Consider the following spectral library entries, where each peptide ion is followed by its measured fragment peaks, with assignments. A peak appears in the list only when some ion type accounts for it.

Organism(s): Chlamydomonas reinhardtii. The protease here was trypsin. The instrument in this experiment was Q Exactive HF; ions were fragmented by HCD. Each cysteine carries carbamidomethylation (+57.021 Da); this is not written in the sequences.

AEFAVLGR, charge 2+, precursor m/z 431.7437
- (102.055, 296) [Imm-E]
- (112.087, 40) [Imm-R-NH3]
- (120.081, 902) [Imm-F]
- (143.118, 58) [int AV-CO]
- (158.092, 85) [y1-NH3]
- (171.113, 56) [int AV]
- (173.092, 1000) [a2]
- (175.119, 295) [y1]
- (191.118, 185) [int FA-CO]
- (201.087, 693) [b2]
- (215.114, 101) [y2-NH3]
- (219.113, 209) [int FA]
- (232.141, 212) [y2]
- (318.181, 128) [int FAV]
- (328.197, 118) [y3-NH3]
- (330.144, 35) [b3-H2O]
- (345.224, 429) [y3]
- (348.156, 124) [b3]
- (444.293, 544) [y4]
- (515.330, 667) [y5]
- (662.398, 911) [y6]
- (773.427, 54) [y7-H2O]
Confidence: confident, 99%

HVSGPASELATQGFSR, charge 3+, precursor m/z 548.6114
- (101.071, 238) [Imm-Q]
- (102.055, 689) [Imm-E]
- (110.072, 547) [Imm-H]
- (120.081, 1000) [Imm-F]
- (175.119, 900) [y1]
- (209.140, 406) [a2]
- (215.139, 273) [int EL-CO]
- (237.135, 466) [b2]
- (243.133, 226) [int EL]
- (306.158, 227) [b3-H2O]
- (374.177, 280) [b8-H2O^2]
- (466.242, 718) [y4]
- (594.300, 420) [y5]
- (618.301, 333) [b13^2]
- (695.347, 762) [y6]
- (747.338, 269) [b8-H2O]
- (748.373, 346) [y7-H2O]
- (765.352, 970) [b8]
Confidence: confident, 99%

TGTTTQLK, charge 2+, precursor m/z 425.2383
- (101.071, 188) [Imm-Q]
- (129.102, 735) [y1-H2O]
- (130.086, 489) [y1-NH3]
- (131.081, 715) [a2]
- (147.113, 616) [y1]
- (159.076, 1000) [b2]
- (242.113, 154) [b3-H2O]
- (260.197, 373) [y2]
- (365.708, 645) [y7-H2O^2]
- (371.230, 179) [y3-NH3]
- (388.255, 139) [y3]
- (489.302, 526) [y4]
- (590.352, 532) [y5]
- (691.399, 449) [y6]
- (730.406, 171) [y7-H2O]
- (748.422, 379) [y7]
Confidence: confident, 99%

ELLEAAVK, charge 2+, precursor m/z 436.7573
- (102.056, 158) [a1]
- (129.102, 286) [y1-H2O]
- (130.086, 263) [y1-NH3]
- (147.113, 536) [y1]
- (215.139, 1000) [a2]
- (225.124, 156) [b2-H2O]
- (243.134, 470) [b2]
- (246.181, 362) [y2]
- (272.123, 284) [int EAA]
- (314.171, 209) [int LEA]
- (317.218, 257) [y3]
- (338.206, 143) [b3-H2O]
- (385.210, 147) [int LEAA]
- (388.256, 599) [y4]
- (499.288, 221) [y5-H2O]
- (517.303, 618) [y5]
- (630.383, 520) [y6]
Confidence: confident, 99%